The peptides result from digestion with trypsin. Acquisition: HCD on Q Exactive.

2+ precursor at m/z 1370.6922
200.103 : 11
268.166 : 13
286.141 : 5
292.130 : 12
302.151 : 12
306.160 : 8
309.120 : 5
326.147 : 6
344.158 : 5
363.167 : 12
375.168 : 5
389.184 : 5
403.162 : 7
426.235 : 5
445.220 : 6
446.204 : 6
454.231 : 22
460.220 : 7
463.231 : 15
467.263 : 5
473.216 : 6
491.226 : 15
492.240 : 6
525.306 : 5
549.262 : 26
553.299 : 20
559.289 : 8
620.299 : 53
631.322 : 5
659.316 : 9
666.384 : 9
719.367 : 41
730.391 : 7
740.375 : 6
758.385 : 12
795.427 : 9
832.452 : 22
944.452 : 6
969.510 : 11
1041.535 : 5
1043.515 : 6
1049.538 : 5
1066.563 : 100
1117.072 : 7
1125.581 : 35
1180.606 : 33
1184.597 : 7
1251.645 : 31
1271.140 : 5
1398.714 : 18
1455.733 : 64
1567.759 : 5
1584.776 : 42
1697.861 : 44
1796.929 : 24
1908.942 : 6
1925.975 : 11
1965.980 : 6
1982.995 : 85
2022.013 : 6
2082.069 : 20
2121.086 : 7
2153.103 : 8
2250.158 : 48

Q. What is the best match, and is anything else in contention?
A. AQSGFPAVGEVLEGFANPHLVAGWMR
Confidence: firm, 99%

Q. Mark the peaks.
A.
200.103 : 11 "b2"
268.166 : 13 "PAV internal"
286.141 : 5 "VGE internal"
292.130 : 12 "SGF internal"
302.151 : 12 "GFP internal"
306.160 : 8 "y2"
309.120 : 5 "?"
326.147 : 6 "b4-18"
344.158 : 5 "b4"
363.167 : 12 "?"
375.168 : 5 "?"
389.184 : 5 "SGFP internal"
403.162 : 7 "?"
426.235 : 5 "?"
445.220 : 6 "?"
446.204 : 6 "?"
454.231 : 22 "PAVGE internal"
460.220 : 7 "?"
463.231 : 15 "a5"
467.263 : 5 "?"
473.216 : 6 "b5-18"
491.226 : 15 "b5"
492.240 : 6 "y3"
525.306 : 5 "?"
549.262 : 26 "y4"
553.299 : 20 "PAVGEV internal"
559.289 : 8 "?"
620.299 : 53 "y5"
631.322 : 5 "a7"
659.316 : 9 "b7"
666.384 : 9 "?"
719.367 : 41 "y6"
730.391 : 7 "a8"
740.375 : 6 "b8-18"
758.385 : 12 "b8"
795.427 : 9 "?"
832.452 : 22 "y7"
944.452 : 6 "b10"
969.510 : 11 "y8"
1041.535 : 5 "y19^2+"
1043.515 : 6 "b11"
1049.538 : 5 "y9-17"
1066.563 : 100 "y9"
1117.072 : 7 "y21-17^2+"
1125.581 : 35 "y21^2+"
1180.606 : 33 "y10"
1184.597 : 7 "?"
1251.645 : 31 "y11"
1271.140 : 5 "y24^2+"
1398.714 : 18 "y12"
1455.733 : 64 "y13"
1567.759 : 5 "y14-17"
1584.776 : 42 "y14"
1697.861 : 44 "y15"
1796.929 : 24 "y16"
1908.942 : 6 "b19"
1925.975 : 11 "y17"
1965.980 : 6 "y18-17"
1982.995 : 85 "y18"
2022.013 : 6 "b20"
2082.069 : 20 "y19"
2121.086 : 7 "b21"
2153.103 : 8 "y20"
2250.158 : 48 "y21"

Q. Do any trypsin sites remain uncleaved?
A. Missed sites: 0.

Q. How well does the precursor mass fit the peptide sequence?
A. The calculated m/z is 1370.6868, so the error is +3.9 ppm.